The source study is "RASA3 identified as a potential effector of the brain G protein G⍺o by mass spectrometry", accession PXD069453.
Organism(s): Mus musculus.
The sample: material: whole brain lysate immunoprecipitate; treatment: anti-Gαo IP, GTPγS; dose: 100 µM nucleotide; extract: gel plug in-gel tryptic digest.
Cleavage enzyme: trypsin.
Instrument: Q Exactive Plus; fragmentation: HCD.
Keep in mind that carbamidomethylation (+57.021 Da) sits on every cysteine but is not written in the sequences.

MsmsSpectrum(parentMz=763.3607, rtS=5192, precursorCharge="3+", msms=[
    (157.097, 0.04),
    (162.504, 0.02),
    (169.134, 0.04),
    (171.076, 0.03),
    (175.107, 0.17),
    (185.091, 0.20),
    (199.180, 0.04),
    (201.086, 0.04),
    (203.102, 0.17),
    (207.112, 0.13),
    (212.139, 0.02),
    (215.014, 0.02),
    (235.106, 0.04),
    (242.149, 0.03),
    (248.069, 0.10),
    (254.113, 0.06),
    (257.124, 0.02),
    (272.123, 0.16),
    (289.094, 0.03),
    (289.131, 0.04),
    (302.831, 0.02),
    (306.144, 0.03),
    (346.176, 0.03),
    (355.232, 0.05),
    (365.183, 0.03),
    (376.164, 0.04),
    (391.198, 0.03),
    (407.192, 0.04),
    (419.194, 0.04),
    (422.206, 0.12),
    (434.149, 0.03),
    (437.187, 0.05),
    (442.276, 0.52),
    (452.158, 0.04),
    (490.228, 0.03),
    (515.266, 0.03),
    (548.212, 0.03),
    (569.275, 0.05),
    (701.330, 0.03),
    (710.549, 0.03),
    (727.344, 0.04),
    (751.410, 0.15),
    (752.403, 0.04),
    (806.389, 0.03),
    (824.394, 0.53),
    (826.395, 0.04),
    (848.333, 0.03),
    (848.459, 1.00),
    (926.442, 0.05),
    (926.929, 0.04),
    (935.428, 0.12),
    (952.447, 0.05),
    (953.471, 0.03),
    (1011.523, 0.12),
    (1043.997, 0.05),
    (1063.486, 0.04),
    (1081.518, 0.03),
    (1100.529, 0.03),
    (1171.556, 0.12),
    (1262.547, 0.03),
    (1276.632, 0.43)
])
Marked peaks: 365.183 y3 +SMK | 422.206 y4 +G | 569.275 y5 +F | 727.344 y7 +SA | 824.394 y8 +P | 952.447 y9 +Q | 1276.632 y12 +PVQ | 826.395 y15^2+ +SCK | 926.442 y17^2+ +AE | 203.102 b2 +TT | 806.389 y8-H2O | 935.428 y9-NH3 | 1063.486 y10-NH3 | 185.091 b2-H2O | 272.123 b3-H2O | 419.194 b4-H2O | 490.228 b5-H2O | 175.107 a2 | 201.086 internal AE | 207.112 internal SF-CO | 235.106 internal SF | 248.069 internal SC | 257.124 internal QQ | 289.131 internal CK | 306.144 internal SFA | 376.164 internal SCK | 407.192 internal TSFA
Peptide: TTSFAESCKPVQQPSAFGSMK - secure
Molecular formula: C98H154N26O33S2
Theoretical neutral mass: 2287.0613 Da
Intensity explained: 49%
Bond coverage: 10 of 20
Protein: Glycogen synthase kinase-3 beta (Gsk3b, Q9WV60)
Probably co-isolated: LLQCYPPPDPAVR, 2+, precursor 763.40. Ions: 355.232 b3 | 442.276 y4 | 515.266 b4 | 751.410 y7 | 848.459 y8 | 1011.523 y9 | 1171.556 y10